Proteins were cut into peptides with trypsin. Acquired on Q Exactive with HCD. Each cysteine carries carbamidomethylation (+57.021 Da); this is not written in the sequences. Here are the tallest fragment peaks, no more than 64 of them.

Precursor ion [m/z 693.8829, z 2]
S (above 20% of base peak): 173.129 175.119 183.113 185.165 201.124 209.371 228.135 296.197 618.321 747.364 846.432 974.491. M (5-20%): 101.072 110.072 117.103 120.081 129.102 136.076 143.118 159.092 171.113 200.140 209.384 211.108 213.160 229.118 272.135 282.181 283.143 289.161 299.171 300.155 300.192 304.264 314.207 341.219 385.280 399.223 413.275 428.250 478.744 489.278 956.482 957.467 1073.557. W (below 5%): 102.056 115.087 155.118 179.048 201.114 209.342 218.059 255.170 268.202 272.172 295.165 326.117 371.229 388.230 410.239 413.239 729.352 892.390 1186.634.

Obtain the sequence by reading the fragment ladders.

Converting the precursor at m/z 693.8829 (2+) to neutral mass gives 1385.751 Da.

y series | from C-terminus | start H2O + H+ (19.018):
y1 175.119: +156.101 = R
y2 289.161: +114.042 = N
y3 388.230: +99.069 = V
y4 489.278: +101.048 = T
y5 618.321: +129.043 = E
y6 747.364: +129.043 = E
y7 846.432: +99.068 = V
y8 974.491: +128.059 = Q
y9 1073.557: +99.066 = V
y10 1186.634: +113.077 = L/I
Subtracting the last y ion from MH+: 200.12 = a gap consistent with L/I + S, or T + V

b ions: N-terminus first, starting mass one proton (1.007):
b2 201.124: +200.117 = a gap consistent with L/I + S, or T + V
b3 314.207: +113.083 = L/I
b4 413.275: +99.068 = V

Result: <200.117>LVQVEETVNR, incomplete where a mass is shown. I and L are not distinguished.

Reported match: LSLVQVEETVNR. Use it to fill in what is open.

LS weighs 200.116, for the gap of 200.117.
Whole peptide: calculated 1385.751 Da, measured 1385.751.

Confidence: very high, 99%
Ion assignments:
101.072	Q immonium
102.056	E immonium
173.129	a2
175.119	y1
183.113	b2-H2O
185.165	int LV-CO
200.140	int VQ-CO
201.124	b2
211.108	int VE-H2O
213.160	int LV
228.135	int VQ
229.118	int VE
272.135	y2-NH3
282.181	int SLV-H2O
289.161	y2
296.197	b3-H2O
300.192	int SLV
314.207	b3
341.219	int LVQ
385.280	a4
388.230	y3
413.275	b4
428.250	int SLVQ
478.744	y8-H2O^2+
489.278	y4
618.321	y5
729.352	y6-H2O
747.364	y6
846.432	y7
956.482	y8-H2O
957.467	y8-NH3
974.491	y8
1073.557	y9
1186.634	y10